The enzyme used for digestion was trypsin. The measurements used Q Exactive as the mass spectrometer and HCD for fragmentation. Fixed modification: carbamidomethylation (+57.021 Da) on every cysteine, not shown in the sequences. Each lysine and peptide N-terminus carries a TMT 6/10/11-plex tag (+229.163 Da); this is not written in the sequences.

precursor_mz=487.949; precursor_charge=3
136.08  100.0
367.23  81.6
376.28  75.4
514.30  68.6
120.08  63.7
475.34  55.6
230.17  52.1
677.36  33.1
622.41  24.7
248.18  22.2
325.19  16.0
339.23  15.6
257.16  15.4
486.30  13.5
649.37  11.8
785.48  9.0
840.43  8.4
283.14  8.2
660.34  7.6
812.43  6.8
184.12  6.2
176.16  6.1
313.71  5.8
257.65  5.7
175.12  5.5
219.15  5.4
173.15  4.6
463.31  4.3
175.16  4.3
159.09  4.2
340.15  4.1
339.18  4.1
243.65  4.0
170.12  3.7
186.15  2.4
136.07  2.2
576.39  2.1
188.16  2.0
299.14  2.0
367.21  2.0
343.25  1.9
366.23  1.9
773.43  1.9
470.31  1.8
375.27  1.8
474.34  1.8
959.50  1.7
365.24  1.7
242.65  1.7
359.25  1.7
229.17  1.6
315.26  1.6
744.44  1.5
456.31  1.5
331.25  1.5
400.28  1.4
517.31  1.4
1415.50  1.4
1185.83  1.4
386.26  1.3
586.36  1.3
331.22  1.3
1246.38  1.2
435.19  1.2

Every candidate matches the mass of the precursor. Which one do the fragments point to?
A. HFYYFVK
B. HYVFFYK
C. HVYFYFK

Pick A, HFYYFVK. Matches among the b and y ions: 11 for A, 3 for B and 3 for C.

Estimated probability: 99%
Explained peaks: 120.08 (imm F); 136.08 (imm Y); 184.12 (b1++); 230.17 (tag ion); 257.65 (b2++); 339.18 (b3++); 339.23 (a1+); 359.25 (y1-NH3+); 367.23 (b1+); 376.28 (y1+); 475.34 (y2+); 486.30 (a2+); 514.30 (b2+); 622.41 (y3+); 649.37 (a3+); 677.36 (b3+); 785.48 (y4+); 812.43 (a4+); 840.43 (b4+)